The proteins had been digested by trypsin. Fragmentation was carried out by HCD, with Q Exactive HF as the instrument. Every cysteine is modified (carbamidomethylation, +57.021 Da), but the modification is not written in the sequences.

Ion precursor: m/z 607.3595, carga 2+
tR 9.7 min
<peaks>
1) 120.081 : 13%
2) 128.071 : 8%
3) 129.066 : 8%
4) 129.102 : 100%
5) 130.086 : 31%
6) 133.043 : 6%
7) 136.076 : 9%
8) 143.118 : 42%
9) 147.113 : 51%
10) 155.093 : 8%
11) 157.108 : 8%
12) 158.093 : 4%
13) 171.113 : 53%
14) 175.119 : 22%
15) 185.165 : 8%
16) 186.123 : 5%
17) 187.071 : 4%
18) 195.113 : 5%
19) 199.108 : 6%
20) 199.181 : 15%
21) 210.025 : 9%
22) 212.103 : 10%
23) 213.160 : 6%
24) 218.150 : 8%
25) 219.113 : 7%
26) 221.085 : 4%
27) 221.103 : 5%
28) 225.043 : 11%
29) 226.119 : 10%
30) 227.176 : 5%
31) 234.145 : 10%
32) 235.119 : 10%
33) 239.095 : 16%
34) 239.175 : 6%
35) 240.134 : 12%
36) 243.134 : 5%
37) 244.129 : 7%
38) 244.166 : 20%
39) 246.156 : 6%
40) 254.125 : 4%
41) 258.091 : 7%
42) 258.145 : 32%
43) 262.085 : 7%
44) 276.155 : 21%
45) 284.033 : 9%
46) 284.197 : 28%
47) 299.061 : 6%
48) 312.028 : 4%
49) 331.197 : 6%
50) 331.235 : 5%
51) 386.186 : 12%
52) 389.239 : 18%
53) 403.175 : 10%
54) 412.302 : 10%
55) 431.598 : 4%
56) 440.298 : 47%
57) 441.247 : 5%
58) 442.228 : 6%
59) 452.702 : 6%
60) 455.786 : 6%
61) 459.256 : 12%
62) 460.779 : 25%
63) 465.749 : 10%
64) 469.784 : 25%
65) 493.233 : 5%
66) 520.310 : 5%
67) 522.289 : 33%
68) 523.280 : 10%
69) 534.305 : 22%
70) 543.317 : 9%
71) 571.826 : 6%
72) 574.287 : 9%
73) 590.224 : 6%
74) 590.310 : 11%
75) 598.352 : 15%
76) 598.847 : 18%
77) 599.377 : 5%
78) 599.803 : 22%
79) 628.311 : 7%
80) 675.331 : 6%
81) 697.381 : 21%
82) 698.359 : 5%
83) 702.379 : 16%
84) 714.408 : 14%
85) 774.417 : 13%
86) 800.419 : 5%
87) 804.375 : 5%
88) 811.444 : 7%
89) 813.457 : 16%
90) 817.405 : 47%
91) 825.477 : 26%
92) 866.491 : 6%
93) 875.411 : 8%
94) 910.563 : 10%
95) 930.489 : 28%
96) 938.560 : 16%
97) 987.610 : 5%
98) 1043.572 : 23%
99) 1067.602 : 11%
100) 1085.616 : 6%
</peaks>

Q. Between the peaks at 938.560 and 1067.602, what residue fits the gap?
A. The difference is 129.042, which corresponds to glutamate (E), residue mass 129.043.

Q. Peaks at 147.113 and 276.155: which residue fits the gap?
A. The peaks are 129.042 apart, matching glutamate (E) with residue mass 129.043.

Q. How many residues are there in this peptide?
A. Residue count: 10.

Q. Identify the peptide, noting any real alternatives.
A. RLAVPCKLEK
Probability: 0.98

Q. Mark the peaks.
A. 129.102: y1-H2O, 147.113: y1, 440.298: b4, 258.145: y2-H2O, 130.086: y1-NH3, 284.197: internal LAV, 825.477: b7, 460.779: b8-H2O^2+, 469.784: b8^2+, 534.305: b9^2+, 697.381: b6, 276.155: y2, 389.239: y3, 598.847: prec-NH3^2+, 938.560: b8, 598.352: prec-H2O^2+, 774.417: y6, 386.186: internal PCK, 1067.602: b9, 412.302: a4, 910.563: a8, 628.311: internal PCKLE, 133.043: imm(C(cam))

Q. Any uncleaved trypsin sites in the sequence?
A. The peptide has 2, after R1 and K7.

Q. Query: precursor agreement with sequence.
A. Error +2.6 ppm vs. calculated m/z 607.3579.